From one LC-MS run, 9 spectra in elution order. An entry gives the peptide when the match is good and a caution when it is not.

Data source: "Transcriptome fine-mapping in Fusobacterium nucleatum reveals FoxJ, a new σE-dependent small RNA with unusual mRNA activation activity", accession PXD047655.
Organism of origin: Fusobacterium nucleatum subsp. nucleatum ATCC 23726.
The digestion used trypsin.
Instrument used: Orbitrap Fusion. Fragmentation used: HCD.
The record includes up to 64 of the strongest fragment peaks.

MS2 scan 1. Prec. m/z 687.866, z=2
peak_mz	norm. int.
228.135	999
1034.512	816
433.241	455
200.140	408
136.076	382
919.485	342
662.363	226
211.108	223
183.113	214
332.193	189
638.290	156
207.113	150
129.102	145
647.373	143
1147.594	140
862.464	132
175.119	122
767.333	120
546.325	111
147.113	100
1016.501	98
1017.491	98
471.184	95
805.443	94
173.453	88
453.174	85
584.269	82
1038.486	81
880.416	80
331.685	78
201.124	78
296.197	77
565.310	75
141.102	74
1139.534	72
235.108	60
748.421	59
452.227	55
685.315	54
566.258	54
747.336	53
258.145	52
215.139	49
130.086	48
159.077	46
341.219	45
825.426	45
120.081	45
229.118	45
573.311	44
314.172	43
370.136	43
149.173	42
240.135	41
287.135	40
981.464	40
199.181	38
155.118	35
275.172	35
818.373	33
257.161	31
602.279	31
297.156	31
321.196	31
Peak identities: 129.102 y(1)-H2O; 130.086 y(1)-NH3; 147.113 y(1); 159.077 int. GT; 200.140 a(2); 201.124 int. IN(+0.98)-CO; 211.108 b(2)-NH3; 215.139 int. TI; 228.135 b(2); 229.118 int. IN(+0.98); 257.161 y(2)-H2O; 258.145 y(2)-NH3; 275.172 y(2); 287.135 int. TGQ; 332.193 y(3); 341.219 b(3); 433.241 y(4); 546.325 y(5); 647.373 y(6); 748.421 y(7); 805.443 y(8); 862.464 y(9); 919.485 y(10); 1016.501 y(11)-H2O; 1017.491 y(11)-NH3; 1034.512 y(11); 1147.594 y(12)
Peptide call: ININ(+0.98)GGGTTITGQK - confident
PTMs: deamidation on N4 | Explained intensity: 62% | Backbone bonds with an ion: 12 of 13 | Taxon: Fusobacterium nucleatum | Precursor neutral mass: 1373.717 Da

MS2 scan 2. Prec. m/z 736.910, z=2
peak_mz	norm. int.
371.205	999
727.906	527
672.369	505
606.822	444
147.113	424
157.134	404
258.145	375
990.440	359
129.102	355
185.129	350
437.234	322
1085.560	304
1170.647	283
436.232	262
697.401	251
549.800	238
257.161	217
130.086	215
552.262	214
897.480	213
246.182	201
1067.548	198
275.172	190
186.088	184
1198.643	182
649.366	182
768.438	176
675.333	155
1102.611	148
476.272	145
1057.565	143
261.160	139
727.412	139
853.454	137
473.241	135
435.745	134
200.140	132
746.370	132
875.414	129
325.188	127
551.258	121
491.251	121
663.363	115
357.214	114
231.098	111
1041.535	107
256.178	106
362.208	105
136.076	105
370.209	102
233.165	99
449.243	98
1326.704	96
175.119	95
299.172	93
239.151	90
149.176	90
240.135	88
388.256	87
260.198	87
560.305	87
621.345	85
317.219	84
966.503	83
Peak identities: 129.102 y(1)-H2O; 130.086 y(1)-NH3; 147.113 y(1); 239.151 b(2)-NH3; 256.178 b(2); 257.161 y(2)-H2O; 258.145 y(2)-NH3; 275.172 y(2); 371.205 b(3); 388.256 y(3); 449.243 b(9)++; 697.401 b(7); 727.906 p-H2O++; 768.438 b(8); 897.480 b(9); 966.503 b(10)-H2O; 1057.565 a(11); 1067.548 b(11)-H2O; 1085.560 b(11); 1102.611 y(11); 1170.647 a(12); 1198.643 b(12); 1326.704 b(13)
Peptide call: RVN(+0.98)GIGVAESTIQK - fairly confident
PTMs: deamidation on N3 | Explained intensity: 45% | Backbone bonds with an ion: 8 of 13 | Taxon: Fusobacterium nucleatum | Precursor neutral mass: 1471.805 Da

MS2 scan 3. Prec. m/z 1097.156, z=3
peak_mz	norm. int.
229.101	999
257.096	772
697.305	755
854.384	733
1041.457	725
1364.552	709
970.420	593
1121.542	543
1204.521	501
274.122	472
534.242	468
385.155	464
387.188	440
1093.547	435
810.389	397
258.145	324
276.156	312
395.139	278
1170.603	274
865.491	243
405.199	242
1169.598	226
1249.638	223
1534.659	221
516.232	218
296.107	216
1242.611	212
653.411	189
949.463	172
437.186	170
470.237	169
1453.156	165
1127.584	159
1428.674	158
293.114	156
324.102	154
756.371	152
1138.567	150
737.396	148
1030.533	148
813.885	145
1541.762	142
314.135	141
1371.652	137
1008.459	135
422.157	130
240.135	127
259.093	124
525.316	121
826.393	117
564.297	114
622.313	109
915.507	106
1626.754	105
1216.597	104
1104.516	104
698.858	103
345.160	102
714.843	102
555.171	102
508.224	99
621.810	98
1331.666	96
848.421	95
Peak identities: 229.101 a(2); 257.096 b(2); 258.145 y(2)-H2O; 259.093 int. EE; 274.122 int. IC(+57.02); 276.156 y(2); 293.114 int. YE; 296.107 int. C(+57.02)Y-CO; 314.135 int. PDT; 324.102 int. C(+57.02)Y; 345.160 int. AC(+57.02)L; 385.155 b(3); 387.188 y(3)-H2O; 395.139 int. C(+57.02)YA; 405.199 y(3); 422.157 int. YEE; 437.186 int. IC(+57.02)Y; 470.237 int. PDTR; 508.224 int. IC(+57.02)YA; 516.232 y(4)-H2O; 534.242 y(4); 555.171 int. C(+57.02)YAC(+57.02); 697.305 y(5); 698.858 b(12)++; 756.371 b(13)++; 810.389 y(6); 813.885 b(14)++; 826.393 a(7); 854.384 b(7); 970.420 y(7); 1008.459 b(9); 1041.457 y(8); 1093.547 a(10); 1104.516 b(10)-NH3; 1121.542 b(10); 1204.521 y(9); 1249.638 b(11); 1364.552 y(10); 1453.156 y(24)++; 1534.659 y(12); 1626.754 b(14)
Peptide call: C(+39.99)LQPDTRPGIKFDDEGIC(+57.02)YAC(+57.02)LYEEEK - leaning
Precursor neutral mass: 3288.446 Da

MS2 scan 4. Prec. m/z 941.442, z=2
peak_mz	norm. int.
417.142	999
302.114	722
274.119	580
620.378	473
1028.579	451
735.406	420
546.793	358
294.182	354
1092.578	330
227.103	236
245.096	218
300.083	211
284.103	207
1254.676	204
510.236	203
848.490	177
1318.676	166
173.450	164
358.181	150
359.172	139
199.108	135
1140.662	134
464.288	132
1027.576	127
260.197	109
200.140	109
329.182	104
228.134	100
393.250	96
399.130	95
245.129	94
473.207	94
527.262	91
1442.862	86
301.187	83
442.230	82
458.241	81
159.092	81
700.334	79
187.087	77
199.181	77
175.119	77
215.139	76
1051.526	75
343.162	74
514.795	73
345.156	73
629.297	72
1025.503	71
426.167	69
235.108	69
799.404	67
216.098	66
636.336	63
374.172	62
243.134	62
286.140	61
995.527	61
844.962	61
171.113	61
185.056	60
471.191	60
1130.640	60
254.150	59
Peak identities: 159.092 W immonium; 171.113 int. VA; 199.108 int. PE-CO; 227.103 int. PE; 228.134 int. GVA; 245.096 int. PM(+15.99); 245.129 int. FP; 274.119 a(2); 284.103 b(2)-H2O; 286.140 int. LN(+0.98)G; 294.182 y(2); 302.114 b(2); 343.162 int. N(+0.98)GVA; 358.181 int. PM(+15.99)L; 374.172 int. FPE; 393.250 y(3); 399.130 b(3)-H2O; 417.142 b(3); 464.288 y(4); 471.191 int. PEPM(+15.99); 473.207 int. PM(+15.99)LN(+0.98); 514.795 y(10)-CH4SO++; 546.793 y(10)++; 620.378 y(6); 629.297 int. PM(+15.99)LN(+0.98)GV; 735.406 y(7); 848.490 y(8); 995.527 y(9); 1028.579 y(10)-CH4SO; 1092.578 y(10); 1254.676 y(12)-CH4SO; 1318.676 y(12)
Peptide call: DWDFPEPM(+15.99)LN(+0.98)GVAVFK - confident
PTMs: oxidation on M8 and deamidation on N10 | Explained intensity: 71% | Backbone bonds with an ion: 11 of 15 | Taxon: Fusobacterium nucleatum | Precursor neutral mass: 1880.869 Da

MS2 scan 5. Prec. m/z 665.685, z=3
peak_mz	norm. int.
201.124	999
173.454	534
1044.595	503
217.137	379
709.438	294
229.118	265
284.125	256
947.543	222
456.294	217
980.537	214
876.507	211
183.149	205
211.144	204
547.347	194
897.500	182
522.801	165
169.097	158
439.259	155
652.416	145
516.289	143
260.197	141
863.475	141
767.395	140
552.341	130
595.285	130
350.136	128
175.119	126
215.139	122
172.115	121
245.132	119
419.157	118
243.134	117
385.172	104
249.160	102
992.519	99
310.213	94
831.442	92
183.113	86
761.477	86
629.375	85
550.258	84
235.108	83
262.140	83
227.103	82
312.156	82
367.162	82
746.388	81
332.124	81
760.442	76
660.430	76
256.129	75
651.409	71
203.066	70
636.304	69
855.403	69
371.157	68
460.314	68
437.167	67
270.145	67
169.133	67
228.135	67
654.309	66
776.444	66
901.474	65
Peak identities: 201.124 a(2); 229.118 b(2); 260.197 y(2); 284.125 int. PAD; 332.124 int. SDF-H2O; 350.136 int. SDF; 385.172 int. PADT; 437.167 int. SDFS; 460.314 y(4); 522.801 y(10)++; 547.347 y(5); 660.430 y(6); 761.477 y(7); 831.442 y(16)-NH3++; 876.507 y(8); 947.543 y(9); 1044.595 y(10)
Peptide call: DISDFSVSVPADTISSIIK at M+1 - confident
PTMs: none | Explained intensity: 38% | Backbone bonds with an ion: 9 of 18 | Taxon: Fusobacterium nucleatum | Precursor neutral mass: 1994.033 Da (M+1 peak)

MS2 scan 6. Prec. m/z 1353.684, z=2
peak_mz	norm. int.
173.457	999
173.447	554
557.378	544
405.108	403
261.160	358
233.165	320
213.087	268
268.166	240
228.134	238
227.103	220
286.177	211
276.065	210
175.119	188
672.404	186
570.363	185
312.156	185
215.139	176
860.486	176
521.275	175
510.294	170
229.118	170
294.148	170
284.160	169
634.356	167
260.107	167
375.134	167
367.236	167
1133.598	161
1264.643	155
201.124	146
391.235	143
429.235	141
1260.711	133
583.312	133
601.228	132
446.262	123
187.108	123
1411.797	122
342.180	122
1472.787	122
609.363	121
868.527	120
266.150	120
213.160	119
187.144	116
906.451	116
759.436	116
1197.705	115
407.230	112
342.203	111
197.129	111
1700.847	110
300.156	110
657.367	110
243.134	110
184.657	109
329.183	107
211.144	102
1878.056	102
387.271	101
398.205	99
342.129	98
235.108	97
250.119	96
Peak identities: 175.119 y(1); 268.166 b(3)-H2O; 286.177 b(3); 342.203 int. VLE; 367.236 b(4)-H2O; 387.271 y(3); 429.235 int. SVLE; 557.378 y(5); 609.363 b(6)-H2O; 672.404 y(6); 759.436 y(7); 860.486 y(8); 1133.598 y(10); 1264.643 y(11)
Peptide call: VVSVLEVTEDEELMC(+57.02)ITSN(+0.98)GIVIR - fairly confident
PTMs: carbamidomethylation on C15 and deamidation on N19 | Explained intensity: 23% | Backbone bonds with an ion: 9 of 23 | Taxon: Fusobacterium nucleatum | Precursor neutral mass: 2705.353 Da

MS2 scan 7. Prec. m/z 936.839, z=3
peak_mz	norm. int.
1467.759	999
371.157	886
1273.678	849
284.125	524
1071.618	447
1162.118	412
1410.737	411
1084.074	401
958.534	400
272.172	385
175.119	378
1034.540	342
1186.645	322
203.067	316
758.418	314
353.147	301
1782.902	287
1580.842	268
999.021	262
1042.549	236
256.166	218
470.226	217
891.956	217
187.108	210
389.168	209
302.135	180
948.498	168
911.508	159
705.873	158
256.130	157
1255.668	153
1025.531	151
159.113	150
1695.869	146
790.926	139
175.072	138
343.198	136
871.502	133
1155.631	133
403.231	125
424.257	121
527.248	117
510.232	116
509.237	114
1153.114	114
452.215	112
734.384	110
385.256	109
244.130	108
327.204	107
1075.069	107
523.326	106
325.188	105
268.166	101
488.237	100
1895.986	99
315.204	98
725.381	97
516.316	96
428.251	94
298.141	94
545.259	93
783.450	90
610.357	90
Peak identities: 175.119 y(1); 272.172 y(2); 385.256 y(3); 783.450 y(7); 911.508 y(8); 1025.531 y(9)-NH3; 1042.549 y(9); 1155.631 y(10)
Peptide call: GN(+0.98)MQQSIKPEALALGLLMQNNGLIPR at M+1 - tentative; alternatively GNMQQSIKPEALALGLLMQNNGLIPR at M+2 - doubtful; alternatively GNMQQ(+0.98)SIKPEALALGLLMQNNGLIPR at M+1 - doubtful; alternatively GNMQ(+0.98)QSIKPEALALGLLMQNNGLIPR at M+1 - doubtful
Deamidation and a 13C precursor both add about 1 Da.
Taxon: Fusobacterium nucleatum | Precursor neutral mass: 2807.495 Da (M+1 peak)

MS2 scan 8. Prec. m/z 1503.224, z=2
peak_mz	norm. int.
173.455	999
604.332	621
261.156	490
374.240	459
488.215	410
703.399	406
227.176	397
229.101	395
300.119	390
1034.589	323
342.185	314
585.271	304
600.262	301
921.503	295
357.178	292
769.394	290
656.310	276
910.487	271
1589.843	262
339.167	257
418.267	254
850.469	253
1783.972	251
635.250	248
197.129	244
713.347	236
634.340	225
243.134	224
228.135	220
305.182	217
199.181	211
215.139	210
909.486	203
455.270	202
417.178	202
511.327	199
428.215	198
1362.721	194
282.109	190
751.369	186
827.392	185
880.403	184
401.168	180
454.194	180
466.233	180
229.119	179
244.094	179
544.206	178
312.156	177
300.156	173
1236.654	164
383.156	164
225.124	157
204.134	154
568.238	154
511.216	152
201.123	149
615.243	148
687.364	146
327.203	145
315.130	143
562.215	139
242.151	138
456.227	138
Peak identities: 305.182 y(3); 418.267 y(4); 562.215 b(5)-NH3; 634.340 y(6); 910.487 y(8)
Peptide call: QFSDTASNSQYAGVYNFLTYITDIASK at M+1 - tentative
Precursor neutral mass: 3004.433 Da (M+1 peak)

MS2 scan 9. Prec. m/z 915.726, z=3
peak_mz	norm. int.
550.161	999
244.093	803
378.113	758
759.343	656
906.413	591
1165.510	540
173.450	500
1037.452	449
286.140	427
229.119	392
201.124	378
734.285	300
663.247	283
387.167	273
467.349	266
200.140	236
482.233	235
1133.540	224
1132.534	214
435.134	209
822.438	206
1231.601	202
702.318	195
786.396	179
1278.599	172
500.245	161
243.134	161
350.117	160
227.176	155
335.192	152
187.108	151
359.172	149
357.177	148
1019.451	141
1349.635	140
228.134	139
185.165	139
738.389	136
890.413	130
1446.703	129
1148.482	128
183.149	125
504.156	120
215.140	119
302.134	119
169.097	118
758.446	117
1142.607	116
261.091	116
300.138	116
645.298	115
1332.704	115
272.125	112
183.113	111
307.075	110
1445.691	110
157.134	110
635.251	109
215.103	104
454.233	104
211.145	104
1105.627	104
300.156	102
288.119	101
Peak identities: 169.097 int. VS-H2O; 187.108 int. VS; 201.124 int. DI-CO; 229.119 int. DI; 244.093 int. AGD; 261.091 int. ME; 286.140 int. GDI; 288.119 int. SEA; 300.156 int. DIA; 307.075 b(2); 350.117 a(3); 357.177 int. AGDI; 378.113 b(3); 435.134 b(4); 482.233 y(4); 550.161 b(5); 635.251 a(6); 645.298 y(5); 663.247 b(6); 702.318 y(6); 734.285 b(7); 759.343 y(7); 906.413 y(8); 1019.451 y(9)-H2O; 1037.452 y(9); 1148.482 y(10)-NH3; 1165.510 y(10); 1278.599 y(11); 1349.635 y(12)
Peptide call: C(+39.99)YAGDIAMEVSSEAIQMFGGYGYSR - leaning
Precursor neutral mass: 2744.156 Da